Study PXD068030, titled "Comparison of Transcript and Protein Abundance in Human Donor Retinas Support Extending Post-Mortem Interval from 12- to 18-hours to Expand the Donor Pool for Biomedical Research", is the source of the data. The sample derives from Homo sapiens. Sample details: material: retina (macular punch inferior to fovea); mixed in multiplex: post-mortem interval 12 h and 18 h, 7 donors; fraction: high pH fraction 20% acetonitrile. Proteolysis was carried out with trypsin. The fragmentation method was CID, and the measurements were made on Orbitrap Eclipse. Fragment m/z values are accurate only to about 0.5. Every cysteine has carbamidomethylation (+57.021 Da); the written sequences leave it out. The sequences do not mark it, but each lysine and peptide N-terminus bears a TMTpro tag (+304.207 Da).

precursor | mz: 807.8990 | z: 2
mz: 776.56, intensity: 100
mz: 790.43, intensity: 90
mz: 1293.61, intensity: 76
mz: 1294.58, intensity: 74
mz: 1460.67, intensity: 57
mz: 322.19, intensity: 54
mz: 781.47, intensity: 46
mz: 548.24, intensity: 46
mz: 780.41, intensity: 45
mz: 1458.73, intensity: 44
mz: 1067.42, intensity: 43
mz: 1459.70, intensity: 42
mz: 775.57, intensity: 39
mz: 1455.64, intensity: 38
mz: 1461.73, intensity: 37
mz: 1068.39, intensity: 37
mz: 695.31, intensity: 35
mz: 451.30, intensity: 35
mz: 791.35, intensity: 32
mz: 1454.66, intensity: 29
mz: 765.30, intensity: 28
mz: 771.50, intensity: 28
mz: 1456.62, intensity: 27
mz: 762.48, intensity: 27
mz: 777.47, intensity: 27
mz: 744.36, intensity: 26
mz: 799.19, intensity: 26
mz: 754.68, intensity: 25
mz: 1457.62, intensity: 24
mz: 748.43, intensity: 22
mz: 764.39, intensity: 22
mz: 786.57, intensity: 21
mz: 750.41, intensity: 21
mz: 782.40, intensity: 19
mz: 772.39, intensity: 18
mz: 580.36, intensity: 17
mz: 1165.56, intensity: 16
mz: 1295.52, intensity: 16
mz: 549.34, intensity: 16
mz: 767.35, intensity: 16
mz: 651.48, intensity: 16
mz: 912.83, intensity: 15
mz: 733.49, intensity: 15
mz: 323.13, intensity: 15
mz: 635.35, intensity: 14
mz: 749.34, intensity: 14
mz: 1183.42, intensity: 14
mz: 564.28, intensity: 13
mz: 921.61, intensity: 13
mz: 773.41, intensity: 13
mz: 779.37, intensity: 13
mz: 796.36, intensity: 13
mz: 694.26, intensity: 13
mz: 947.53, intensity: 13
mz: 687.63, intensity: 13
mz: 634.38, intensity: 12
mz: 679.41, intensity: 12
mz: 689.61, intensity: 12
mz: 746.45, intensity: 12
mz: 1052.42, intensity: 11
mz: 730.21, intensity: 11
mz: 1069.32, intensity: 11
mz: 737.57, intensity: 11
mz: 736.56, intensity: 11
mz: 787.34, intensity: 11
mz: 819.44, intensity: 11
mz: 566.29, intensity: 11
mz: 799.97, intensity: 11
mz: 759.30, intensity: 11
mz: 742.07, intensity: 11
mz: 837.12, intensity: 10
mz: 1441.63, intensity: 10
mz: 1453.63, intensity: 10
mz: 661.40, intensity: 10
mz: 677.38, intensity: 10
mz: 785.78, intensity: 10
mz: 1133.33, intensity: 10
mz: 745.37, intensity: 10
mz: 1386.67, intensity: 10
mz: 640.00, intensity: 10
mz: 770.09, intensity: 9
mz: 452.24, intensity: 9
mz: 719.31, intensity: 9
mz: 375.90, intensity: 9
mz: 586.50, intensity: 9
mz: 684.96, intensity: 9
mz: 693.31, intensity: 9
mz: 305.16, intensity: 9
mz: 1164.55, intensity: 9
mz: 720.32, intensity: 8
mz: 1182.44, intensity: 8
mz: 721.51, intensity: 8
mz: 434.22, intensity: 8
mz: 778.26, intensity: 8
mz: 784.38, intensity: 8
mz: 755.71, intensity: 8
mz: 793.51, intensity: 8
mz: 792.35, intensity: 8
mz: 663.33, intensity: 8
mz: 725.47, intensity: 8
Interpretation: QDSLAQCADFR - fairly confident, 90%
Monoisotopic mass: 1613.7792 Da
Precursor mass error: +2.6 ppm
Cleavages seen: 7 of 10
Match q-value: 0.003
Source protein: Protein HIRA (HIRA, P54198)
Residues: 861-871
Neutral mass: 1613.783 Da
Order taken from the database: C7-D9, F10-R11
Matched peaks:
y2-NH3+	305.16
y2+	322.19
y7++	434.22
b2+	548.24
b2+ iso1	549.34
b3+	635.35
b4+	748.43
y6+	796.36
precursor-H2O++	799.19
b5+	819.44
b6+	947.53
y9+	1067.42
y9+ iso1	1068.39
y10+	1182.44
b9+	1293.61
b9+ iso1	1294.58